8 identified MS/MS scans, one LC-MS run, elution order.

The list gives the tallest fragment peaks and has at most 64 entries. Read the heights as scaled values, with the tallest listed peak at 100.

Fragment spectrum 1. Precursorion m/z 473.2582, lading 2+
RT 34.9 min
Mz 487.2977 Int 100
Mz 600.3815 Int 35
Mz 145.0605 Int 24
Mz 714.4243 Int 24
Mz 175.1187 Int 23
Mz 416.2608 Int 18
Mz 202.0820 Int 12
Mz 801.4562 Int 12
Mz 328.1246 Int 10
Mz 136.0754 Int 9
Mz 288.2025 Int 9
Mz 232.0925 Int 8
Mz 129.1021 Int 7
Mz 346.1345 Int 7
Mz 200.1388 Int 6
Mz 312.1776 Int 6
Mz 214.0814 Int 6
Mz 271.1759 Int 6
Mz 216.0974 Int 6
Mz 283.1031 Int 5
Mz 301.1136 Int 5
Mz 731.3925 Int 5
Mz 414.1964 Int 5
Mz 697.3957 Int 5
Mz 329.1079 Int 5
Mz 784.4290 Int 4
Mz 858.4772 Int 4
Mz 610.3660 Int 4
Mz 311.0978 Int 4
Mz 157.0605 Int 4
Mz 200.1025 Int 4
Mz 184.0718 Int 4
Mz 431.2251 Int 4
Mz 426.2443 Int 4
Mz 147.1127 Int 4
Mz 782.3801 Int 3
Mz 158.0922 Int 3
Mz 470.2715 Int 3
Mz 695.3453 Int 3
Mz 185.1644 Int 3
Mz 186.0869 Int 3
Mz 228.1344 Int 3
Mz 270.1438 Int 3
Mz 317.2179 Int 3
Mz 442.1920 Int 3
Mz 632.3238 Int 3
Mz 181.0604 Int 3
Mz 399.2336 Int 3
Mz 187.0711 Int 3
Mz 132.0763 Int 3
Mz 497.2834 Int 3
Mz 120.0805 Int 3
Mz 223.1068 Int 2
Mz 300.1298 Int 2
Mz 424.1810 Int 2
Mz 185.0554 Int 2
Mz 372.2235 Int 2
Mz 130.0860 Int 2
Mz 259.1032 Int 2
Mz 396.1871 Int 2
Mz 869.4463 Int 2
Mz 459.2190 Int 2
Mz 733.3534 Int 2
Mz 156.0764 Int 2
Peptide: SGSNIAQIR (high)
Mods: none
Precursor error: -2.2 ppm
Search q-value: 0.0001
Order taken from the database: none
Assignments:
- 487.2977: y4
- 600.3815: y5
- 145.0605: b2
- 714.4243: y6
- 175.1187: y1
- 416.2608: y3
- 202.0820: internal SN
- 801.4562: y7
- 328.1246: b4-H2O
- 288.2025: y2
- 232.0925: b3
- 346.1345: b4
- 200.1388: internal NI-CO
- 214.0814: b3-H2O
- 271.1759: y2-NH3
- 697.3957: y6-NH3
- 329.1079: b4-NH3
- 784.4290: y7-NH3
- 858.4772: y8
- 200.1025: internal AQ
- 184.0718: internal SN-H2O
- 431.2251: a5
- 158.0922: y1-NH3
- 470.2715: y4-NH3
- 228.1344: internal NI
- 442.1920: b5-NH3
- 399.2336: y3-NH3
- 259.1032: internal GSN
- 459.2190: b5

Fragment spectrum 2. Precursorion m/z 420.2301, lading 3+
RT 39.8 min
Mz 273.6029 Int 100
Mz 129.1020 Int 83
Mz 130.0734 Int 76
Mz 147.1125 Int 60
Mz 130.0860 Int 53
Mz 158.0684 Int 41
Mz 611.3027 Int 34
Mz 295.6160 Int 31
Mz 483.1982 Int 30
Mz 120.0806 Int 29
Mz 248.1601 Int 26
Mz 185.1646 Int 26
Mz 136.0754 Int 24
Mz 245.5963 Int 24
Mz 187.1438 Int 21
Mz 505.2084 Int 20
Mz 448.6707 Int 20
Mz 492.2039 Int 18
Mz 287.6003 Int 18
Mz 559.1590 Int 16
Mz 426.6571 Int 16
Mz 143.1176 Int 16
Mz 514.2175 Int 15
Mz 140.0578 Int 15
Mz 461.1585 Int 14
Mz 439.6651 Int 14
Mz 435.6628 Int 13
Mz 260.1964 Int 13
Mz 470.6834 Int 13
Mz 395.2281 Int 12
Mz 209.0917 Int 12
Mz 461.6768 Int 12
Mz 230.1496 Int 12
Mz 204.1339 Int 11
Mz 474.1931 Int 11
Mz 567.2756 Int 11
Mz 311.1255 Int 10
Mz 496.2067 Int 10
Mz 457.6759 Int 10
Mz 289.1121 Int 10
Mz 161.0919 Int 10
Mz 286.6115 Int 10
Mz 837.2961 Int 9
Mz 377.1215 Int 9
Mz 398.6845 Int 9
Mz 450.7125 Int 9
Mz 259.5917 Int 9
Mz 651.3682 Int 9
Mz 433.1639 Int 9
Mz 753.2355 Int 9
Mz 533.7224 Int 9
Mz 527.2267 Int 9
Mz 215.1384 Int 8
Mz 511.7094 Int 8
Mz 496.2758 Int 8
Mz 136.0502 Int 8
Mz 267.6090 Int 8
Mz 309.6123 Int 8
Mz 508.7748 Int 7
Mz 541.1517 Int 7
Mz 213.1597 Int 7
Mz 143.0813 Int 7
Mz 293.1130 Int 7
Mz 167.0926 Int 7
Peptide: NKLDHYEVLK (fairly high)
Mods: none
Precursor error: -2.6 ppm
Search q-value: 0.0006
Protein match: Large ribosomal subunit protein uL23 N-terminal domain-containing protein (AXG93_773s1900, A0A176WA95)
Protein's organism: Marchantia polymorpha
Order taken from the database: N1-K2, L3-H5, Y6-E7
Assignments:
- 129.1020: y1-H2O
- 147.1125: y1
- 130.0860: y1-NH3
- 136.0754: immonium Y
- 260.1964: y2
- 450.7125: b7++
- 651.3682: y5
- 508.7748: y8++

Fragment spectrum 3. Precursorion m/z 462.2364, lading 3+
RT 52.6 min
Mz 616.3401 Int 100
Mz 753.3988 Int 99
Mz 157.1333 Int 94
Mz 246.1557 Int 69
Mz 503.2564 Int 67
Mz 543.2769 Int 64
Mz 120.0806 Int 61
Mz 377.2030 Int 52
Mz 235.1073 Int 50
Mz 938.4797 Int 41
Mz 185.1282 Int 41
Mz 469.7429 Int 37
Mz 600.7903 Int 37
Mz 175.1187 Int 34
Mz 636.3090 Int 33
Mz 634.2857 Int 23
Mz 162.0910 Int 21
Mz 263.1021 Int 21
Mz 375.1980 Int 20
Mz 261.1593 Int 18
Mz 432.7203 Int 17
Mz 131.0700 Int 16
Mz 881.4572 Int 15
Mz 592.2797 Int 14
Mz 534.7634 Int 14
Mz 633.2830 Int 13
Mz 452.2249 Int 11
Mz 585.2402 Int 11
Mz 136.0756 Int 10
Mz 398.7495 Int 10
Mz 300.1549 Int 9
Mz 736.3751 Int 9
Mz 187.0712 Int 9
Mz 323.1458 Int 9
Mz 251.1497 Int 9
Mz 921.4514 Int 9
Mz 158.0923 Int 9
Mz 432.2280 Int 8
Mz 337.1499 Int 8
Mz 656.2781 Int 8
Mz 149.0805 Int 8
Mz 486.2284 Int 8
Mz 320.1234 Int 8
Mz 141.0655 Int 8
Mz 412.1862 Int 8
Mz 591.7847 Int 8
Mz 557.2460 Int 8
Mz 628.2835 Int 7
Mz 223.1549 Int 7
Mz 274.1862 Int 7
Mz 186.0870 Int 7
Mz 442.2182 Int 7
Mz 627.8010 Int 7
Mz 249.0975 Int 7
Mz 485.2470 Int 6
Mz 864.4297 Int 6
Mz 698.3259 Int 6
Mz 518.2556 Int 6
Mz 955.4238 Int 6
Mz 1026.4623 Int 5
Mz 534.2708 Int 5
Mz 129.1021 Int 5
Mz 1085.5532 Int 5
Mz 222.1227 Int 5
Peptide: LADFGQHLQEAR (high)
Mods: none
Precursor error: -1.5 ppm
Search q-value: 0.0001
Order taken from the database: none
Assignments:
- 616.3401: y5
- 753.3988: y6
- 157.1333: a2
- 246.1557: y2
- 503.2564: y4
- 543.2769: y9++
- 120.0806: immonium F
- 377.2030: y6++
- 235.1073: internal DF-CO
- 938.4797: y8
- 185.1282: b2
- 469.7429: y8++
- 600.7903: y10++
- 175.1187: y1
- 636.3090: y11++
- 263.1021: internal DF
- 375.1980: y3
- 432.7203: b8-H2O++
- 881.4572: y7
- 592.2797: y10-NH3++
- 534.7634: y9-NH3++
- 300.1549: b3
- 736.3751: y6-NH3
- 187.0712: internal AD
- 323.1458: internal GQH
- 251.1497: internal HL
- 921.4514: y8-NH3
- 158.0923: y1-NH3
- 432.2280: y7-H2O++
- 320.1234: internal DFG
- 591.7847: y10-H2O++
- 223.1549: internal HL-CO
- 186.0870: internal GQ
- 627.8010: y11-NH3++
- 485.2470: y4-H2O
- 864.4297: b8-H2O
- 534.2708: y9-H2O++
- 1085.5532: y9

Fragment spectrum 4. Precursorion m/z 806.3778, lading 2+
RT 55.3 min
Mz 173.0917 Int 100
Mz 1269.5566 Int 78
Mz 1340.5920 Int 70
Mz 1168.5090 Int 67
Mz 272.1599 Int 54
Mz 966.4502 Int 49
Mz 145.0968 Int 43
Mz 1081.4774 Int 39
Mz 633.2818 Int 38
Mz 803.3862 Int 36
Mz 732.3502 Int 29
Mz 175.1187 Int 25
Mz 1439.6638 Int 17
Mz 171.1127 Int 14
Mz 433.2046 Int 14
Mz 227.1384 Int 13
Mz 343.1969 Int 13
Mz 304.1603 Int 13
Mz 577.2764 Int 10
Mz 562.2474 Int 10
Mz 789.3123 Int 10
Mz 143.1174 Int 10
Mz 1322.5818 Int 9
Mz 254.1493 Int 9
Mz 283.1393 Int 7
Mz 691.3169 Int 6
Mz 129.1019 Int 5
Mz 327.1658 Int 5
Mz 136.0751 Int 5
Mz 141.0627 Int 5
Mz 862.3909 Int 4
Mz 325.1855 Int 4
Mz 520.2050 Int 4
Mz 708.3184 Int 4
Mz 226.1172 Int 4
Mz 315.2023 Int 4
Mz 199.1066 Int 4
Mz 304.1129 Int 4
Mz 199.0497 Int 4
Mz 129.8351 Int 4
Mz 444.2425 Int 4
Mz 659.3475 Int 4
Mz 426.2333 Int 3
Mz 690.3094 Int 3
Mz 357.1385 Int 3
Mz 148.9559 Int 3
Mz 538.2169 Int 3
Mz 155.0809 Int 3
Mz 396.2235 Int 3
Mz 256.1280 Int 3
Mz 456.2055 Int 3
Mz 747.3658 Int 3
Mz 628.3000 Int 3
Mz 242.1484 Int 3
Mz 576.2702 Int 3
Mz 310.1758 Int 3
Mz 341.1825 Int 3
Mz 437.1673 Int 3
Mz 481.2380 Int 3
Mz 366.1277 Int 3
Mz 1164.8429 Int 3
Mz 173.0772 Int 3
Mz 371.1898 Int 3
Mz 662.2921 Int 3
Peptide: TAVATSDYAVAEEER (high)
Mods: none
Precursor error: -0.8 ppm
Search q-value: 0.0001
Order taken from the database: T1-A2
Assignments:
- 173.0917: b2
- 1269.5566: y11
- 1340.5920: y12
- 1168.5090: y10
- 272.1599: b3
- 966.4502: y8
- 145.0968: a2
- 1081.4774: y9
- 633.2818: y5
- 803.3862: y7
- 732.3502: y6
- 175.1187: y1
- 1439.6638: y13
- 171.1127: internal AV
- 433.2046: y3
- 343.1969: b4
- 304.1603: y2
- 562.2474: y4
- 143.1174: internal AV-CO
- 1322.5818: y12-H2O
- 254.1493: b3-H2O
- 136.0751: immonium Y
- 862.3909: b9-H2O
- 325.1855: b4-H2O
- 315.2023: a4
- 304.1129: internal TSD
- 444.2425: b5
- 426.2333: b5-H2O
- 155.0809: b2-H2O
- 242.1484: internal AVA
- 437.1673: internal SDYA
- 366.1277: internal SDY
- 371.1898: internal AVAE
- 662.2921: y12-NH3++

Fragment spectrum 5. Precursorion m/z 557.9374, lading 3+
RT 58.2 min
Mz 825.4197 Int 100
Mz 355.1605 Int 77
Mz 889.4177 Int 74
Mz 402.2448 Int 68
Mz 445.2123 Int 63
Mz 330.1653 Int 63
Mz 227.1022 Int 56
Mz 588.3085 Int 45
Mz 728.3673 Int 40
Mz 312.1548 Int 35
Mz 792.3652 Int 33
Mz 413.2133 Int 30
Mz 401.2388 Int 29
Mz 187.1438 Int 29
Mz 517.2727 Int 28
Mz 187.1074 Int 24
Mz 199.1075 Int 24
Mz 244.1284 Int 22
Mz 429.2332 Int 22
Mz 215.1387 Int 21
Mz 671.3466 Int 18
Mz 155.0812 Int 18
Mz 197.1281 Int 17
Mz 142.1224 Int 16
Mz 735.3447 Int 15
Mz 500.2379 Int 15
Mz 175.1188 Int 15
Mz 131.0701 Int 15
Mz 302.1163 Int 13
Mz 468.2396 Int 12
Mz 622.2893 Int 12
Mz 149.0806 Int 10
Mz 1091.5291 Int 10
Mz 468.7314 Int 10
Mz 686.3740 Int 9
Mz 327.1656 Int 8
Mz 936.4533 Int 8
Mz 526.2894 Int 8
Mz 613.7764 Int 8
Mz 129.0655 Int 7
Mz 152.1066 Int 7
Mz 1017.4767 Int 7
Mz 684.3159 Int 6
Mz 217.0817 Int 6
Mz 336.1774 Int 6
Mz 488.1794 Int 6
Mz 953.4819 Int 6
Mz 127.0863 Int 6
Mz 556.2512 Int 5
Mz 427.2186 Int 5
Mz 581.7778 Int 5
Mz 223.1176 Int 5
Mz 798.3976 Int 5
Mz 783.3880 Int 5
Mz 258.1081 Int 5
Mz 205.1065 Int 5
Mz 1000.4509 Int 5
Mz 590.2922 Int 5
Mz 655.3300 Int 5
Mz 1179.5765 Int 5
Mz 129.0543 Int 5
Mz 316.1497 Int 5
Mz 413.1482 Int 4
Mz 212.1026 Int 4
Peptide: LTDVPEQPGM[Oxidation]ADGGLR (high)
Mods: oxidation on M10
Precursor error: -1.8 ppm
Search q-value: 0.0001
Protein match: non-specific serine/threonine protein kinase (AXG93_2587s1380, A0A176WSA1)
Protein's organism: Marchantia polymorpha
Order taken from the database: L1-T2, G13-L15
Assignments:
- 825.4197: y9-CH4SO
- 355.1605: internal PEQ
- 889.4177: y9
- 402.2448: y4
- 445.2123: y9++
- 330.1653: b3
- 227.1022: internal PE
- 588.3085: y6
- 728.3673: y8-CH4SO
- 312.1548: b3-H2O
- 792.3652: y8
- 413.2133: y9-CH4SO++
- 401.2388: a4
- 187.1438: a2
- 517.2727: y5
- 199.1075: internal PE-CO
- 429.2332: b4
- 215.1387: b2
- 671.3466: y7-CH4SO
- 155.0812: internal PG
- 197.1281: b2-H2O
- 735.3447: y7
- 175.1188: y1
- 302.1163: internal PGM[Oxidation]
- 622.2893: y12++
- 1091.5291: b11-CH4SO
- 526.2894: b5
- 613.7764: y12-NH3++
- 1017.4767: y10
- 217.0817: internal TD
- 488.1794: internal PGM[Oxidation]AD
- 953.4819: y10-CH4SO
- 127.0863: internal PG-CO
- 783.3880: b7
- 258.1081: internal EQ
- 1000.4509: y10-NH3
- 590.2922: y12-CH4SO++
- 655.3300: b6
- 1179.5765: y12-CH4SO
- 316.1497: internal TDV

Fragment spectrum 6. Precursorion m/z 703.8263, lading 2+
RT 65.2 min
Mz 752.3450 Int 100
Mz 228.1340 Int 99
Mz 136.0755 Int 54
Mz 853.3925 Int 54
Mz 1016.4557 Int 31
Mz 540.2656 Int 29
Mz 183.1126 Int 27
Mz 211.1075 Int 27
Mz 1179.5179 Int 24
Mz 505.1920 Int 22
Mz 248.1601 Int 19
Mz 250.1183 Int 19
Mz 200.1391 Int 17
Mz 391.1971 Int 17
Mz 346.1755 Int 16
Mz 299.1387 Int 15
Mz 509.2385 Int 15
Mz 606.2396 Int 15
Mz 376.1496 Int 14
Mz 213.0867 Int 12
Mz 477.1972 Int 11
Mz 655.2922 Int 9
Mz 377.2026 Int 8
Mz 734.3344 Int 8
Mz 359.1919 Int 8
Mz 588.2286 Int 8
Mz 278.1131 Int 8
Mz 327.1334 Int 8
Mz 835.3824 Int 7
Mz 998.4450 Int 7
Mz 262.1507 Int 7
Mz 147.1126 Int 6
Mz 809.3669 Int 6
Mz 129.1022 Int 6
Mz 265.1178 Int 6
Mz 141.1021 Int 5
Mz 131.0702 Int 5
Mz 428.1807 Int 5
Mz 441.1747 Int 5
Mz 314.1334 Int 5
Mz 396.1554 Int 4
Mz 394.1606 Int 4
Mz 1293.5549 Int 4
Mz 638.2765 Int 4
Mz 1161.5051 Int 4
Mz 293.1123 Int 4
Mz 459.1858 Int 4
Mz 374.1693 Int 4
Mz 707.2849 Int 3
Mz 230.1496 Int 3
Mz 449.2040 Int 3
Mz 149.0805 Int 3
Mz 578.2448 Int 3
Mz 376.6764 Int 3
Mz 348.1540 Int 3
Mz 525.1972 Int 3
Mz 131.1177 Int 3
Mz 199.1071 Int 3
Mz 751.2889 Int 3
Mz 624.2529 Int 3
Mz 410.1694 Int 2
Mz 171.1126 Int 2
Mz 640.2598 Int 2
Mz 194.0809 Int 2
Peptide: LNYYTPDYETK (high)
Mods: none
Precursor error: -1.5 ppm
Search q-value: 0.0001
Order taken from the database: none
Assignments:
- 752.3450: y6
- 228.1340: b2
- 136.0755: immonium Y
- 853.3925: y7
- 1016.4557: y8
- 540.2656: y4
- 211.1075: b2-NH3
- 1179.5179: y9
- 505.1920: internal PDYE
- 248.1601: y2
- 250.1183: internal NY-CO
- 200.1391: a2
- 391.1971: b3
- 299.1387: internal YY-CO
- 606.2396: internal PDYET
- 376.1496: internal PDY
- 213.0867: internal PD
- 477.1972: internal YTPD
- 655.2922: y5
- 377.2026: y3
- 734.3344: y6-H2O
- 359.1919: y3-H2O
- 278.1131: internal NY
- 327.1334: internal YY
- 835.3824: y7-H2O
- 998.4450: y8-H2O
- 147.1126: y1
- 129.1022: y1-H2O
- 265.1178: internal YT
- 428.1807: internal YYT
- 441.1747: internal NYY
- 314.1334: internal TPD
- 394.1606: internal YET
- 1293.5549: y10
- 638.2765: b5-NH3
- 1161.5051: y9-H2O
- 293.1123: internal YE
- 374.1693: b3-NH3
- 230.1496: y2-H2O
- 376.6764: y6++
- 199.1071: internal TP
- 410.1694: internal YYT-H2O
- 171.1126: internal TP-CO

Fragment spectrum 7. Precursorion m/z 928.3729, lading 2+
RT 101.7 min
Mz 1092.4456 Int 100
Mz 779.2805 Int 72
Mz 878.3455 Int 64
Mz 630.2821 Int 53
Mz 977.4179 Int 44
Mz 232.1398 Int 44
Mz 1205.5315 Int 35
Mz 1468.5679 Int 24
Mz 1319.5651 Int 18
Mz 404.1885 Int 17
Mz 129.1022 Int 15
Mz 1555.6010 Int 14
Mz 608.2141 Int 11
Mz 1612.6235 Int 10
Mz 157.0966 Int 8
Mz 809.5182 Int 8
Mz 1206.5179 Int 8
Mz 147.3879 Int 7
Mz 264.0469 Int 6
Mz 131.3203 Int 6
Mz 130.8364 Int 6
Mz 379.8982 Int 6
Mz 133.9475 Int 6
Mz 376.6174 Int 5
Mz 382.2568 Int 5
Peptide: GVSGSC[Methylthio]NIDVVC[Methylthio]PEGDGR (high)
Mods: methylthio (MMTS) blocking on C6 and methylthio (MMTS) blocking on C12
Precursor error: -3.0 ppm
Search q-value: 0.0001
Protein match: Protease 1 (P15636)
Protein's organism: Achromobacter lyticus
Order taken from the database: G1-V2, P13-E14, G15-D16, G17-R18
Assignments:
- 1092.4456: y10
- 779.2805: y7
- 878.3455: y8
- 630.2821: y6
- 977.4179: y9
- 232.1398: y2
- 1205.5315: y11
- 1468.5679: y13
- 1319.5651: y12
- 404.1885: y4
- 129.1022: a2
- 1555.6010: y14
- 1612.6235: y15
- 157.0966: b2
- 264.0469: internal C[Methylthio]N

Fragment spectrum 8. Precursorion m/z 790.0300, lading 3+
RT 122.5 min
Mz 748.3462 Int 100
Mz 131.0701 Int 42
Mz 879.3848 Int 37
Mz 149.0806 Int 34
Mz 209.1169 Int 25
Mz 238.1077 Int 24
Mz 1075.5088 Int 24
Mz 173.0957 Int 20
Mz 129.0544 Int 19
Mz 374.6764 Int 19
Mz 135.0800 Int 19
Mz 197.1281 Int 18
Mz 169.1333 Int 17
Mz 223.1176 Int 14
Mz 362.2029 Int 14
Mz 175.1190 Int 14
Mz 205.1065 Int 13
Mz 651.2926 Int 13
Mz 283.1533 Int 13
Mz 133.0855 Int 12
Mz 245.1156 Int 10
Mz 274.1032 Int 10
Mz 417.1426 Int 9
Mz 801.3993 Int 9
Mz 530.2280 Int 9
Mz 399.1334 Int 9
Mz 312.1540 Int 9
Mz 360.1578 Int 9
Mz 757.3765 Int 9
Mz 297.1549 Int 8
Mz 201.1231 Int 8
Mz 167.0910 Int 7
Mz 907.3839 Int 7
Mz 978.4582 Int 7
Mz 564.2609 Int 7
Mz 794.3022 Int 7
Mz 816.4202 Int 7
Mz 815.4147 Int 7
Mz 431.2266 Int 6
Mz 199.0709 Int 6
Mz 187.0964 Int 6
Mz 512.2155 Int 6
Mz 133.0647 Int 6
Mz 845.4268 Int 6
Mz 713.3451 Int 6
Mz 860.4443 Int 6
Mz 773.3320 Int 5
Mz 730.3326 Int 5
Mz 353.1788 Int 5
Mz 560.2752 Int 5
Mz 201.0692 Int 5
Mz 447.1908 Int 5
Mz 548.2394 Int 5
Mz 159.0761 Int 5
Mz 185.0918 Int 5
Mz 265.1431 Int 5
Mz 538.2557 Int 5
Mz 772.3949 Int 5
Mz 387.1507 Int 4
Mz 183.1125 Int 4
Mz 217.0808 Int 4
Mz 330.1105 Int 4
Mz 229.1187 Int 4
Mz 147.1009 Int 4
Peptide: ESMSLMDLISADPVMPSSDGSAK (high)
Mods: none
Precursor error: +1.6 ppm
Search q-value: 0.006
Protein match: SH3 domain-containing protein (AXG93_909s1190, A0A176VEG8)
Protein's organism: Marchantia polymorpha
Order taken from the database: E1-S2, M3-L5, M6-D7, I9-D12, S18-D19, G20-K23
Assignments:
- 748.3462: y8
- 879.3848: y9
- 1075.5088: y11
- 374.6764: y8++
- 362.2029: y4
- 651.2926: y7
- 274.1032: internal SAD
- 417.1426: b4-H2O
- 530.2280: b5-H2O
- 312.1540: internal DPV
- 360.1578: internal LMD
- 201.1231: y2-NH3
- 907.3839: b8
- 978.4582: y10
- 564.2609: y6
- 794.3022: b7
- 199.0709: b2-H2O
- 730.3326: y8-H2O
- 447.1908: internal SLMD
- 548.2394: b5
- 538.2557: y11++
- 387.1507: internal PSSD
- 217.0808: b2
- 330.1105: b3-H2O

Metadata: Organism(s): Marchantia polymorpha. Digestion of the proteins employed trypsin. Spectra were acquired by HCD fragmentation; the instrument was Orbitrap Exploris 480.